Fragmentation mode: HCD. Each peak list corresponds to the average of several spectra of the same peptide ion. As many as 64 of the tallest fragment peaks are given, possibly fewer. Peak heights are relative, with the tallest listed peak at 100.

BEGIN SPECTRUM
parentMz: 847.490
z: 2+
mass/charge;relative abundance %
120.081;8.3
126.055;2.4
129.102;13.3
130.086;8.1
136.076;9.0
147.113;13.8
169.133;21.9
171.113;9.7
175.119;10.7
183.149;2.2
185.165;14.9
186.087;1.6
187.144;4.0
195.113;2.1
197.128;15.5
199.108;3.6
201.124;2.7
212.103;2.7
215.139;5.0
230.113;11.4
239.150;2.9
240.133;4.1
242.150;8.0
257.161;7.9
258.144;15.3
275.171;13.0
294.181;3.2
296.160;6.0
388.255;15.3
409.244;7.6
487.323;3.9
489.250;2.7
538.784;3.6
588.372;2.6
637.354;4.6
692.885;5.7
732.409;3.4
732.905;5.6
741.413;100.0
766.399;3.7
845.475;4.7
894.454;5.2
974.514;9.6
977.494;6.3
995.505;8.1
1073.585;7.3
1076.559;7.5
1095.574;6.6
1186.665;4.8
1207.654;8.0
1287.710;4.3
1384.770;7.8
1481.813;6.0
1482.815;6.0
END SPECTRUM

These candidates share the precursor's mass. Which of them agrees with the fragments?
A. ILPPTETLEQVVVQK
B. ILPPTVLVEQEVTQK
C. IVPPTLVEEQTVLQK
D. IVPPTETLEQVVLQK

Best fit: C
Per candidate, the matched b and y ions number 3 for A, 5 for B, 15 for C and 12 for D.

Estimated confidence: 0.99
Assignments: 147.113 [y1]; 275.171 [y2]; 388.255 [y3]; 487.323 [y4]; 588.372 [y5]; 845.475 [y7]; 974.514 [y8]; 1073.585 [y9]; 1186.665 [y10]; 1287.710 [y11]; 1384.770 [y12]; 692.885 [y12^2]; 1481.813 [y13]; 741.413 [y13^2]; 1207.654 [b11]; 129.102 [y1-H2O]; 130.086 [y1-NH3]; 257.161 [y2-H2O]; 258.144 [y2-NH3]; 732.409 [y13-H2O^2]; 732.905 [y13-NH3^2]; 185.165 [a2]; 169.133 [internal VP-CO]; 171.113 [internal PT-CO]; 187.144 [internal TL-CO]; 195.113 [internal PP]; 197.128 [internal VP]; 199.108 [internal PT]; 201.124 [internal TV]; 212.103 [internal QT-H2O]; 215.139 [internal TL]; 230.113 [internal QT]; 242.150 [internal LQ]; 294.181 [internal VPP]; 296.160 [internal PPT]; 409.244 [internal PPTL]; 637.354 [internal PPTLVE]; 1482.815 [y13+i]